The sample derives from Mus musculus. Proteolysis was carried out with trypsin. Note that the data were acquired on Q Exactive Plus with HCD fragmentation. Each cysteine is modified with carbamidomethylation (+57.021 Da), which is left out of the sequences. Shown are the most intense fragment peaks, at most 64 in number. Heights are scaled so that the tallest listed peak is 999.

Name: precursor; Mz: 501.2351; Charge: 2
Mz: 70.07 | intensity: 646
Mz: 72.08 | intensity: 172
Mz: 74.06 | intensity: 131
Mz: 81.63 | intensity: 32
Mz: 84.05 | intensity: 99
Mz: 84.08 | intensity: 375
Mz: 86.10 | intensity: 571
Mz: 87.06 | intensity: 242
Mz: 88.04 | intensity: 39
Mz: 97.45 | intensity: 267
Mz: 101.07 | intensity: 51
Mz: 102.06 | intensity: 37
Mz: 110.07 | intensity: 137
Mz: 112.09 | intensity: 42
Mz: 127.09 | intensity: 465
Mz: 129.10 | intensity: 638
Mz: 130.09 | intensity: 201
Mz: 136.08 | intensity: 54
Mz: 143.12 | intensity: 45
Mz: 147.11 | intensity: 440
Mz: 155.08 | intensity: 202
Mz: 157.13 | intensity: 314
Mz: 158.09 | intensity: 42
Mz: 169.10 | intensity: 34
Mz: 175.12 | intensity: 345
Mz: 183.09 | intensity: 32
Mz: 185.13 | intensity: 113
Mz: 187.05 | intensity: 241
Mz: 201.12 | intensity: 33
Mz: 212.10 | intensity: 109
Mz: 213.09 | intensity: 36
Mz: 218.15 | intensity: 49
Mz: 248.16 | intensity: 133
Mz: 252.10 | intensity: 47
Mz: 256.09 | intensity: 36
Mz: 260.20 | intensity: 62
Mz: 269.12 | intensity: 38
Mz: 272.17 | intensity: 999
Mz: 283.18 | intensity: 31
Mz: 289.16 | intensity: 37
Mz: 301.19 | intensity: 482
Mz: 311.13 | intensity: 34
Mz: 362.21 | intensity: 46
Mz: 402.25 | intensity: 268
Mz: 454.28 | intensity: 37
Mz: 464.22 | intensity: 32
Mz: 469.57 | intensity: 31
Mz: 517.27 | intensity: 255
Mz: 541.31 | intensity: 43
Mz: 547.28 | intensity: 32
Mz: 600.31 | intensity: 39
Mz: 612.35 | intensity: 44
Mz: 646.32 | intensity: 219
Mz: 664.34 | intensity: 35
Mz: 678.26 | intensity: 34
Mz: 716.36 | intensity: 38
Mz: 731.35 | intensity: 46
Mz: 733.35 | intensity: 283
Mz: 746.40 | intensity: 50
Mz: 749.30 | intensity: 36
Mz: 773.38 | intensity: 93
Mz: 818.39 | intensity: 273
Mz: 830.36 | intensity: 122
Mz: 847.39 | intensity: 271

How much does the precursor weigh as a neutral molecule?
(m/z − 1.00728) × 2 = 1000.456 Da.

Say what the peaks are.
70.07 is immonium P; 84.05 is immonium E-H2O; 86.10 is immonium L/I; 87.06 is immonium N; 88.04 is immonium D; 102.06 is immonium E; 112.09 is immonium R-NH3; 127.09 is a2; 155.08 is b2; 158.09 is y1-NH3; 175.12 is y1; 252.10 is b3-NH3; 269.12 is b3; 289.16 is y2; 402.25 is y3; 464.22 is y8-NH3^2; 517.27 is y4; 646.32 is y5; 733.35 is y6; 830.36 is y7-NH3; 847.39 is y7

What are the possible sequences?
#1 GPNSEDLNR - 99%

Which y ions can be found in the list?
y1, y2, y3, y4, y5, y6 and y7.

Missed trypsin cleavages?
Zero missed sites.

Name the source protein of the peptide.
Trafficking protein particle complex subunit 10 (Trappc10, Q3TLI0), residues 410 to 418.